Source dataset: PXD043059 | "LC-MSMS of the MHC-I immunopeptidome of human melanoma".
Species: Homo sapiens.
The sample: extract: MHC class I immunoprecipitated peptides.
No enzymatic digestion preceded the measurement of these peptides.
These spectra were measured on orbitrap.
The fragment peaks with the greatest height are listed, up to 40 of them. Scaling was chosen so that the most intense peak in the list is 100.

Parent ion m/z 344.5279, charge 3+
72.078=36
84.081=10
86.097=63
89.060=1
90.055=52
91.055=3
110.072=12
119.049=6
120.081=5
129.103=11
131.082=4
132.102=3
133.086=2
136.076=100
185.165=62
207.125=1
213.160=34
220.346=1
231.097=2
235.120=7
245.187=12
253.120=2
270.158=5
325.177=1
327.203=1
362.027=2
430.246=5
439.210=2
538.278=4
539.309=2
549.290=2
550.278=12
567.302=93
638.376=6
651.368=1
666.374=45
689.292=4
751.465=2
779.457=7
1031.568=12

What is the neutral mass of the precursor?
Computed: 1030.562 Da. Method: (m/z − 1.00728) × 3.

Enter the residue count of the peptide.
A total of 9 residues.

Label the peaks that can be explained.
90.06 is y1 +A | 253.12 is y2 +Y | 430.25 is b4 | 567.30 is b5 +H | 666.37 is b6 +V | 779.46 is b7 +I | 549.29 is b5-H2O | 550.28 is b5-NH3 | 325.18 is b6-NH3(2+) | 539.31 is a5 | 638.38 is a6 | 751.47 is a7 | 1031.57 is prec | 185.17 is internal-VI-CO | 207.13 is internal-PH-CO | 213.16 is internal-VI | 235.12 is internal-PH | 439.21 is internal-GFPH | 84.08 is imm K-NH3 | 86.10 is imm L/I | 110.07 is imm H | 120.08 is imm F | 136.08 is imm Y

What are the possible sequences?
KGFPHVIYA
Assignment confidence: 0.99

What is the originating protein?
Mothers against decapentaplegic homolog 4 (SMAD4, Q13485), residues 88 to 96.

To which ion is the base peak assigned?
m/z 136.076 = imm Y; the immonium ion of tyrosine.

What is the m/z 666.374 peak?
The identity of the m/z 666.374 peak is b6: the first 6 residues (KGFPHV), charge 1+.